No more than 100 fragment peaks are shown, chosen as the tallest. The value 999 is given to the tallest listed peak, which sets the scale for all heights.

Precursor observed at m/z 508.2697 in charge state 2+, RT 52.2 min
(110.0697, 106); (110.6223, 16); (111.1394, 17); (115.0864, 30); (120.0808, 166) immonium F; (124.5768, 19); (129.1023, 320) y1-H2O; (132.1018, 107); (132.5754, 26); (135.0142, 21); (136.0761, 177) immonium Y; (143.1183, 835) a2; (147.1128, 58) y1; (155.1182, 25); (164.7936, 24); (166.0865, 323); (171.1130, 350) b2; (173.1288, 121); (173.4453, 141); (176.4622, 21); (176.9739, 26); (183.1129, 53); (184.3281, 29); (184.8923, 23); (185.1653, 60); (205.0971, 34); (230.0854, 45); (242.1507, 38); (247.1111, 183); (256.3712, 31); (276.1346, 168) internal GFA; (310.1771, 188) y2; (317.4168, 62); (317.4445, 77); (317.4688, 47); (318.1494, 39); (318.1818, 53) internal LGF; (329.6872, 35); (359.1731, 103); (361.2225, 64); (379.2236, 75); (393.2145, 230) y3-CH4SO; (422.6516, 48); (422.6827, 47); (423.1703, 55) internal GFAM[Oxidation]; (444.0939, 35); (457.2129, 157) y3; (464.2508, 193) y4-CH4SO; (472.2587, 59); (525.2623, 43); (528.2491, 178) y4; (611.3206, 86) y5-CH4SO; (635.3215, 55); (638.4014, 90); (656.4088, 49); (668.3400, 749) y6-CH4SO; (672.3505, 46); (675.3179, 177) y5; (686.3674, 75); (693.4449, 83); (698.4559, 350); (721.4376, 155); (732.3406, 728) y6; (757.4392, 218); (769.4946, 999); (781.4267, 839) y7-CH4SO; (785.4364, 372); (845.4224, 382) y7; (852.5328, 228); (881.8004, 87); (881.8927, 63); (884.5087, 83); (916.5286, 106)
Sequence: AVLGFAM[Oxidation]YK (very high, 99%)
Mods: oxidation on M7; Chemical formula: C48H74N10O12S; Backbone bonds with an ion: 7 of 8; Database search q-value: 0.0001; Taxon: Homo sapiens; Observed mass: 1014.525 Da

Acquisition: Material from Homo sapiens was analysed. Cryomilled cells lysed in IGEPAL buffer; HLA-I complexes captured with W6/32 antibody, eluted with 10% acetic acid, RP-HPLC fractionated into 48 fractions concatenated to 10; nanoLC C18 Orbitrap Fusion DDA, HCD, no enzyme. Proteolytic digestion was not part of the sample preparation. Acquisition was done on Orbitrap Fusion.